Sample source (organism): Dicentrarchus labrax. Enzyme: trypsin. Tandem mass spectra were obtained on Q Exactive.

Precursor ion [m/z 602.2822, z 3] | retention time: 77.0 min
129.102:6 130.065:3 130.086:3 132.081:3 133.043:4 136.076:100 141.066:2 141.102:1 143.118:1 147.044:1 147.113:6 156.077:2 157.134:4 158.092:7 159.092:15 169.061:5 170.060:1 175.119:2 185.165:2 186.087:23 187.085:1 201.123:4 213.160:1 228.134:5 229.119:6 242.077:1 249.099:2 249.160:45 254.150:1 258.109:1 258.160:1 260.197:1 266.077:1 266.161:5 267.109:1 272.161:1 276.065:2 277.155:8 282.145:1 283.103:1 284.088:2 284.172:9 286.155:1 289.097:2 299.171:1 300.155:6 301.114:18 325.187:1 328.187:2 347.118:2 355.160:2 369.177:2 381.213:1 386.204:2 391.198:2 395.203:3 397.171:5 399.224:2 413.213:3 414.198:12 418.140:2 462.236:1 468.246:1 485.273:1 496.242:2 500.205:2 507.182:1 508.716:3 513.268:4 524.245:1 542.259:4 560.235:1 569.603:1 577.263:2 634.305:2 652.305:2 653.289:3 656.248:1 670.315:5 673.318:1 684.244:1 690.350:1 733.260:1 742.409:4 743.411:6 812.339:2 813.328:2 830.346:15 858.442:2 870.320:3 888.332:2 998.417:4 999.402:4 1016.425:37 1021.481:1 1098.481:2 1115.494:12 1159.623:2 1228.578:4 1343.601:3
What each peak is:
147.113 y1 +K
284.172 y2 +H
413.213 y3 +E
542.259 y4 +E
670.315 y5 +Q
830.346 y6 +C[+57.0215]
1016.425 y7 +W
508.716 y7++
1115.494 y8 +V
1228.578 y9 +L
1343.601 y10 +D
277.155 b2 +YL
391.198 b3 +N
462.236 b4 +A
577.263 b5 +D
690.350 b6 +L
129.102 y1-H2O
130.086 y1-NH3
266.161 y2-H2O
395.203 y3-H2O
524.245 y4-H2O
652.305 y5-H2O
653.289 y5-NH3
812.339 y6-H2O
998.417 y7-H2O
999.402 y7-NH3
500.205 y7-NH3++
560.235 b5-NH3
673.318 b6-NH3
249.160 a2
158.092 int. NA-CO
185.165 int. LV-CO
186.087 int. NA
201.123 int. DL-CO
213.160 int. LV
228.134 int. LN
229.119 int. DL
249.099 int. EH-H2O
258.109 int. QE
258.160 int. VW-CO
267.109 int. EH
286.155 int. VW
289.097 int. C[+57.0215]Q
299.171 int. LNA
300.155 int. ADL
301.114 int. NAD
328.187 int. DLV
347.118 int. WC[+57.0215]
399.224 int. ADLV
414.198 int. LNAD
418.140 int. C[+57.0215]QE
133.043 immonium C(cam)
136.076 immonium Y
159.092 immonium W
Candidate: YLNADLVWC[+57.0215]QEEHK, probability 99%
Chemical formula: C80H117N21O25S
Precursor mass error: -0.1 ppm
Explained intensity: 82%
Protein's organism: Dicentrarchus labrax
Observed mass: 1803.825 Da
Order taken from the database: Y1-L2